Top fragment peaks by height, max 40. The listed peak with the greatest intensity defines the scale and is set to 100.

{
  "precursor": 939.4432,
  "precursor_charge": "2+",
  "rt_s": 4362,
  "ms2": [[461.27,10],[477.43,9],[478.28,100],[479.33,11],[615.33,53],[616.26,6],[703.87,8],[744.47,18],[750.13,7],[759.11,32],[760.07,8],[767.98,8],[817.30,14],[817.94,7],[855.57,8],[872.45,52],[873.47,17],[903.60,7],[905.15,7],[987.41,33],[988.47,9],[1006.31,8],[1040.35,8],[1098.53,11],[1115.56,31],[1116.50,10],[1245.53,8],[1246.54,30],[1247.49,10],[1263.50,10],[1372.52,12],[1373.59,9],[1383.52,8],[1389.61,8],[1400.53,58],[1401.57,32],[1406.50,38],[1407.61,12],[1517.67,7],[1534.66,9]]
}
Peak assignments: 478.28: y4 | 615.33: y5 +H | 744.47: y6 +E | 872.45: y7 +Q | 987.41: y8 +D | 1115.56: y9 +Q | 1246.54: y10 +M | 1406.50: y11 +C[Carbamidomethyl] | 703.87: y11 2+ | 1534.66: y12 +Q | 767.98: y12 2+ | 817.30: y13 2+ +V | 1006.31: b8 | 1263.50: b10 +QE | 1400.53: b11 +H | 461.27: y4-NH3 | 855.57: y7-NH3 | 1098.53: y9-NH3 | 1389.61: y11-NH3 | 1517.67: y12-NH3 | 1245.53: b10-H2O | 1383.52: b11-NH3 | 1372.52: a11 | 479.33: y4 isotope | 616.26: y5 isotope | 873.47: y7 isotope | 988.47: y8 isotope | 1116.50: y9 isotope | 1247.49: y10 isotope | 1401.57: b11 isotope | 1407.61: y11 isotope
Call: MLVQC[Carbamidomethyl]MQDQEHPSIR[Label:13C(6)] - 99%
Elemental formula: C70[13C]6H126N24O25S3
Monoisotopic mass: 1876.8689 Da
Precursor error: +1.5 ppm
Share of listed intensity explained: 87%
Backbone bonds with an ion: 10 of 14
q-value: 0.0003
Source protein: Importin-5 (IPO5, O00410)
Residues: 176-190
Precursor neutral mass: 1876.872 Da

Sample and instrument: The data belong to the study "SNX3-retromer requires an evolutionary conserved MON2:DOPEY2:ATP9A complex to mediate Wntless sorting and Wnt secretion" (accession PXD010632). Taxon: Homo sapiens. Experimental condition: strain: RPE-1; material: cell lysate; extract: GFP nanotrap immunoprecipitation; silac channels: GFP (light), GFP-SNX3 (medium), GFP-SNX12 (heavy). Digestion was done with trypsin. Spectra were acquired by CID fragmentation; the instrument was LTQ Orbitrap Velos. Fragments were measured at unit resolution, so match them within 0.5 m/z.